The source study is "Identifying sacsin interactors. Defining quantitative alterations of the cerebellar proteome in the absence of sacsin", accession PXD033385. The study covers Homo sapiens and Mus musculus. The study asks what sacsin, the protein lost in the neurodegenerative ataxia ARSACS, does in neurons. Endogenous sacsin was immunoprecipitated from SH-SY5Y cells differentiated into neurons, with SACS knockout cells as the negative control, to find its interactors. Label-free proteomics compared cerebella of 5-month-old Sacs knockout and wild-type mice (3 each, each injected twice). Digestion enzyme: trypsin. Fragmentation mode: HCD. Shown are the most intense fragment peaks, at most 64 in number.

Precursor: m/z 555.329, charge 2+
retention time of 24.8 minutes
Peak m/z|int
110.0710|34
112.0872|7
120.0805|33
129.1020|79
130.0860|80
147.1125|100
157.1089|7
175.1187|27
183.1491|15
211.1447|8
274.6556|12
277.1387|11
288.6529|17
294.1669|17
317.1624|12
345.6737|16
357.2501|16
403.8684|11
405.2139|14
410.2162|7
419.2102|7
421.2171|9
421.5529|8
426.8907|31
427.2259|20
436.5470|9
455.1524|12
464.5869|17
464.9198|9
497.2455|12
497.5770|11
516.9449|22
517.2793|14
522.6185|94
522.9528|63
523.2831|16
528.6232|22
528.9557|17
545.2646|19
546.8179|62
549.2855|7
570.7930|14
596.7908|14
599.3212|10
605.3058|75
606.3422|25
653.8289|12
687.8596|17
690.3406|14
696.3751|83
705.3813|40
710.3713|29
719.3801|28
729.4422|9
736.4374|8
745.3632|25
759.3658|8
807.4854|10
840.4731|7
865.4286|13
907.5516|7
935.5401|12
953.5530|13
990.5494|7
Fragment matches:
ion	m/z
parent-NH3++	546.8179
y1	175.1187
y9	953.5530
b9	935.5401
y6	599.3212
b8	807.4854
b7	736.4374
R-NH3 immonium	112.0872
y1-H2O	157.1089
a9	907.5516
y8	840.4731
Rank 1: RLQLPGAAQR
ID confidence: 0.90
Bond coverage: 6 of 9
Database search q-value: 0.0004
Neutral mass: 1108.643 Da
Order not fixed by the main ion series: Q3-L4, P5-A7